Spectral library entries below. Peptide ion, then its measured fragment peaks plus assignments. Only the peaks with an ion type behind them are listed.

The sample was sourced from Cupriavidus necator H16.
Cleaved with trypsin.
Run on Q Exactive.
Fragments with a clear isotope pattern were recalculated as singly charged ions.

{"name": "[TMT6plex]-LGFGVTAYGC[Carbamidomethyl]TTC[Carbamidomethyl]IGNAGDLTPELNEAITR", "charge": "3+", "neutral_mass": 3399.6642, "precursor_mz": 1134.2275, "peaks": [[133.0440,13,"immonium C(cam)"],[136.0768,16,"immonium Y"],[172.0729,4,"int GN"],[175.1203,13,"y1"],[186.0887,4,"int NA"],[199.1093,5,"int TP"],[218.0605,3,"int GC[Carbamidomethyl]"],[227.1041,9,"int PE"],[230.1718,10,"whole tag"],[243.1103,5,"int GNA"],[244.0945,6,"int NE"],[262.0869,4,"int C[Carbamidomethyl]T"],[276.1685,12,"y2"],[340.1885,4,"int PEL"],[343.2569,10,"b1"],[389.2531,4,"y3"],[400.2779,5,"b2"],[454.2336,4,"int PELN"],[460.2899,11,"y4"],[547.3455,7,"b3"],[583.2737,4,"int PELNE"],[589.3336,5,"y5"],[604.3683,13,"b4"],[654.3112,4,"int PELNEA"],[675.4422,10,"a5"],[703.3745,11,"y6"],[703.4361,29,"b5"],[786.4763,11,"b6-18"],[804.4853,29,"b6"],[816.4605,16,"y7"],[847.5272,4,"a7"],[857.5129,26,"b7-18"],[875.5224,55,"b7"],[945.4993,4,"y8"],[1010.5884,6,"a8"],[1025.5355,3,"y9-17"],[1038.5870,43,"b8"],[1042.5563,100,"y9"],[1095.6083,29,"b9"],[1143.6039,29,"y10"],[1227.6362,4,"a10"],[1255.6375,10,"b10"],[1256.6846,21,"y11"],[1356.6899,4,"b11"],[1371.7091,6,"y12"],[1428.7373,29,"y13"],[1439.7089,4,"b12-18"],[1457.7324,4,"b12"],[1499.7723,4,"y14"],[1617.7753,4,"b13"],[1670.8392,12,"y16"],[1972.9448,5,"b17"]]}
Confidence: 0.99

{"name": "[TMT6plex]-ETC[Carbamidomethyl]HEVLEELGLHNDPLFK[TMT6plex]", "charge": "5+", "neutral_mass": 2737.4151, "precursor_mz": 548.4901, "peaks": [[102.0559,9,"immonium E"],[110.0722,65,"immonium H"],[120.0816,75,"immonium F"],[215.1401,7,"int LE-28"],[230.1713,22,"whole tag"],[231.0986,4,"int EE-28"],[243.1350,5,"int LE"],[252.1109,4,"int HN"],[259.0938,9,"int EE"],[300.1576,6,"int ELG"],[367.1375,16,"int HND"],[372.1779,4,"int LEE"],[376.2772,65,"y1"],[523.3458,94,"y2"],[614.2970,12,"b8^2"],[620.2921,16,"b3"],[729.3568,28,"a4"],[747.4172,6,"y11-18^2"],[757.3525,40,"b4"],[858.4002,20,"a5"],[886.3952,100,"b5"],[957.4686,11,"a6"],[985.4630,58,"b6"],[1098.5458,17,"b7"],[1356.6306,27,"b9"],[1526.7361,16,"b11"],[1776.8809,4,"b13"],[1987.9352,9,"b15-18"],[2005.9503,48,"b15"]]}
Confidence: 0.99

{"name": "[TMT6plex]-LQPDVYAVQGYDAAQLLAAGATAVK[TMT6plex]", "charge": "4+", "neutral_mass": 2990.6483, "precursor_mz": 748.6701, "peaks": [[101.0721,12,"immonium Q"],[136.0767,100,"immonium Y"],[143.1192,11,"int AV-28"],[171.1141,7,"int AV"],[185.1299,6,"int LA"],[186.0887,8,"int QG"],[187.0728,7,"int DA"],[200.1044,8,"int AQ"],[213.0884,11,"int PD"],[230.1718,45,"whole tag"],[271.1423,6,"int AAQ"],[343.2559,8,"b1"],[376.2782,77,"y1"],[471.3162,26,"b2"],[475.3472,64,"y2"],[546.3841,30,"y3"],[647.4323,28,"y4"],[683.3958,38,"b4"],[718.4668,7,"y5"],[775.4911,22,"y6"],[782.4650,92,"b5"],[846.5275,14,"y7"],[917.5630,17,"y8"],[945.5292,56,"b6"],[1016.5642,63,"b7"],[1115.6302,24,"b8"],[1300.7181,16,"b10"]]}
Confidence: 0.99